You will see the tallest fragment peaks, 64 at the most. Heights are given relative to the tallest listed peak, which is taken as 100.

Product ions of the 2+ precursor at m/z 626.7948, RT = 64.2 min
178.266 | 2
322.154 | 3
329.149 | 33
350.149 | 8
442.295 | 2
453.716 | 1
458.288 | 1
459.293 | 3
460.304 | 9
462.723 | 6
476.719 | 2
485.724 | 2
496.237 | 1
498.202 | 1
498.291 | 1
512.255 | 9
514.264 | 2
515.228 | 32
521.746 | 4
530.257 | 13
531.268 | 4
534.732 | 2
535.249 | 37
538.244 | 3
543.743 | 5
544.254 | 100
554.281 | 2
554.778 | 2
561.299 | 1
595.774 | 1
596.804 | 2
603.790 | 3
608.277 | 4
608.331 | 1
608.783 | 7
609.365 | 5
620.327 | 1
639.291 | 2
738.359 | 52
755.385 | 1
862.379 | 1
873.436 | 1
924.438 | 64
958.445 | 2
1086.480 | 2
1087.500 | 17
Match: RYAM[+15.9949]TVWYF
Certainty: very strong
Explained intensity: 78%
Cleavages seen: 6 of 8
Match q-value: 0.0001
Protein's organism: Homo sapiens
Fragment ions: {"322.15": "int. WY-28", "329.15": "y2", "350.15": "int. WY", "453.72": "b7-18^2+", "462.72": "b7^2+", "515.23": "y3", "535.25": "b8-18^2+", "538.24": "b4", "544.25": "b8^2+", "639.29": "b5", "738.36": "b6", "862.38": "y6", "924.44": "b7", "1087.50": "b8"}

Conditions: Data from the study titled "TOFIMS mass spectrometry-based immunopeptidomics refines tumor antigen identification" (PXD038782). The sample analysed here came from Homo sapiens. Experimental condition: extract: HLA ligand immunoaffinity purification; method: Orbitrap Fusion Lumos DDA. The peptides were analyzed without enzymatic digestion. Spectra were acquired by CID fragmentation.